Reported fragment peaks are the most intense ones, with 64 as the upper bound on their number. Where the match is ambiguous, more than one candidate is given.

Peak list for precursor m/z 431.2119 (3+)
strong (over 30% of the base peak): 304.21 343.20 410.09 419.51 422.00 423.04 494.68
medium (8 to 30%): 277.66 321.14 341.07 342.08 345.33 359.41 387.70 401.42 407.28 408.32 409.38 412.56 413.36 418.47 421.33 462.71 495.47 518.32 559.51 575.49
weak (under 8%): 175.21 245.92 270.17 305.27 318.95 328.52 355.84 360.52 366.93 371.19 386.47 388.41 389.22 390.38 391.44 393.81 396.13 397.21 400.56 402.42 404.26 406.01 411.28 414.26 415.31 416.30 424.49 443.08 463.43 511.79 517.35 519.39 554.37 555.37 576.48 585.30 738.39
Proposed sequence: LRHM[Oxidation]YGVN[Deamidated]ER [high]
Modified residues: oxidation on M4 and deamidation on N8
Chemical formula: C54H86N18O17S
Calculated monoisotopic mass: 1290.6139 Da
Precursor mass error: -0.0 ppm
Protein's organism: Bacillus subtilis
Order not shown by the fragments: L1-R2, V7-N8
Labelled peaks:
y_1: 175.21
b_2: 270.17
b_4^2: 277.66
y_2: 304.21
b_5^2: 359.41
b_6^2: 387.70
b_3: 407.28
b_8^2: 494.68
y_8^2: 511.79
y_4: 518.32
y_4 isotope: 519.39
b_4: 554.37
b_9^2: 559.51
y_6: 738.39

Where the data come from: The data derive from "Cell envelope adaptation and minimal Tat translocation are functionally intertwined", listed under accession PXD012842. Source organism: Bacillus subtilis subsp. subtilis. The study asks whether the minimal Tat translocase TatAyCy of Bacillus subtilis recruits additional cellular proteins. TatAyCy was purified by affinity chromatography and gel filtration, and co-purified proteins in a gel band were identified by mass spectrometry. Digestion was done with trypsin. For these measurements the instrument was LTQ Orbitrap and fragmentation was done by CID. Fragments were measured at unit resolution, so match them within 0.5 m/z.